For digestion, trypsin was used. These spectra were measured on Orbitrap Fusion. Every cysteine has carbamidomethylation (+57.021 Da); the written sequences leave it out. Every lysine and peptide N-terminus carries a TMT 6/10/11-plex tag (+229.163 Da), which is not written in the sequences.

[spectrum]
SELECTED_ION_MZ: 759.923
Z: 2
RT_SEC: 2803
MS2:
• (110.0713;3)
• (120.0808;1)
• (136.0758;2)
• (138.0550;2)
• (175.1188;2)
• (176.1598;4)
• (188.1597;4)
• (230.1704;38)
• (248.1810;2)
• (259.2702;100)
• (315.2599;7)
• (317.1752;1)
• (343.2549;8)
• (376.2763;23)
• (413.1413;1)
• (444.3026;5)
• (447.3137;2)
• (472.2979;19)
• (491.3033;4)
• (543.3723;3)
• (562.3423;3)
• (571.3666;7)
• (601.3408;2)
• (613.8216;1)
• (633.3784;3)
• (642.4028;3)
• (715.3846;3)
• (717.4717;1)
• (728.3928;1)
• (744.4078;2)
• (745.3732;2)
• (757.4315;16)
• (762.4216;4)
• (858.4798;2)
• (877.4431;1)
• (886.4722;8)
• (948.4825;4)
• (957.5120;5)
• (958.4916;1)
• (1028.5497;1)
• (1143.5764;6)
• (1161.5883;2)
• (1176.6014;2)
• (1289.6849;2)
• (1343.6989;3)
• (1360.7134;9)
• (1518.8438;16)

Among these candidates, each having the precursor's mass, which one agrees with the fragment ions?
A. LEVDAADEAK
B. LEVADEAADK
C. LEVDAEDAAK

Option B. Ion types: b and y; matched: 10 for A, 17 for B and 12 for C.

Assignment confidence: firm
Explained peaks: 230.1704 [tag ion], 376.2763 [y1], 472.2979 [b2], 1518.8438 [parent], 757.4315 [b5], 343.2549 [b1], 886.4722 [b6], 571.3666 [b3], 315.2599 [a1], 1143.5764 [b9], 444.3026 [a2], 957.5120 [b7], 762.4216 [y5], 491.3033 [y2], 948.4825 [y7], 642.4028 [b4], 633.3784 [y4], 562.3423 [y3], 543.3723 [a3], 1176.6014 [y9], 858.4798 [a6], 744.4078 [y5-H2O], 1028.5497 [b8], 877.4431 [y6]